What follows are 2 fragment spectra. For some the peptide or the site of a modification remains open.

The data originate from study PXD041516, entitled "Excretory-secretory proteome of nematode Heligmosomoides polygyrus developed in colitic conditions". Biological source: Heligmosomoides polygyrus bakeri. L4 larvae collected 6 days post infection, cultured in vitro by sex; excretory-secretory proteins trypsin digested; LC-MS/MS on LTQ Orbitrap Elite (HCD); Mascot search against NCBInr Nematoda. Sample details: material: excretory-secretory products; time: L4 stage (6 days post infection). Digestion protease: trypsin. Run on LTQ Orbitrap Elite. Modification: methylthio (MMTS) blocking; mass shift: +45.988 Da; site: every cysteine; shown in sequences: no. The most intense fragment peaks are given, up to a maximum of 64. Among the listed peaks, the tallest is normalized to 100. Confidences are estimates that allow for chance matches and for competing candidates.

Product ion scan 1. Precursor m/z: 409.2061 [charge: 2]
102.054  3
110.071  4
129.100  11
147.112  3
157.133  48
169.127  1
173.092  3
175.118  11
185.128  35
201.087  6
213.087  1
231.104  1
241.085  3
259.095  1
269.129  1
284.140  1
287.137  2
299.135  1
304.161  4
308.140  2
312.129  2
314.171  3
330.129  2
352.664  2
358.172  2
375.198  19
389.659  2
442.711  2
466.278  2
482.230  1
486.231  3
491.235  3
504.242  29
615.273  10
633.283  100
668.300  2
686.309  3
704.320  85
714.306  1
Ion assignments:
- 102.054: immonium E
- 157.133: a2
- 173.092: EA-CO internal
- 175.118: y1
- 185.128: b2
- 201.087: EA internal
- 259.095: EE internal
- 287.137: y2-NH3
- 304.161: y2
- 308.140: y5-H2O++
- 314.171: b3
- 330.129: EEA internal
- 358.172: y3-NH3
- 375.198: y3
- 486.231: y4-H2O
- 504.242: y4
- 615.273: y5-H2O
- 633.283: y5
Top candidate: ALEEAER 65% / LAEEAER 35%
The peaks leave doubt about the order of one residue pair.

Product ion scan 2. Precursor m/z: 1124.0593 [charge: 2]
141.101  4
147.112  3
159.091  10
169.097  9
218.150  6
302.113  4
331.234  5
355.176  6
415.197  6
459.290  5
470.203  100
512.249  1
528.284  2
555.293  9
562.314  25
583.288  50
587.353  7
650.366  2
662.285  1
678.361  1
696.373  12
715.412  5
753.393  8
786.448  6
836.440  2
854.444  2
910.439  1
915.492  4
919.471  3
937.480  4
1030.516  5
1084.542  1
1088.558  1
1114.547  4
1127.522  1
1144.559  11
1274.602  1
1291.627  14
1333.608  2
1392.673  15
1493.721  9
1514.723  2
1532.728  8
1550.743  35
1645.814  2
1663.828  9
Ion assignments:
- 147.112: y1
- 159.091: immonium W
- 218.150: y2
- 331.234: y3
- 459.290: y4
- 587.353: y5
- 715.412: y6
- 753.393: y13++
- 786.448: y7
- 915.492: y8
- 1030.516: y9
- 1088.558: y19++
- 1127.522: y10-NH3
- 1144.559: y10
- 1274.602: y11-NH3
- 1291.627: y11
- 1392.673: y12
- 1532.728: b14
Top candidate: AAWDQLGLTFNDEAQQQLAK 75%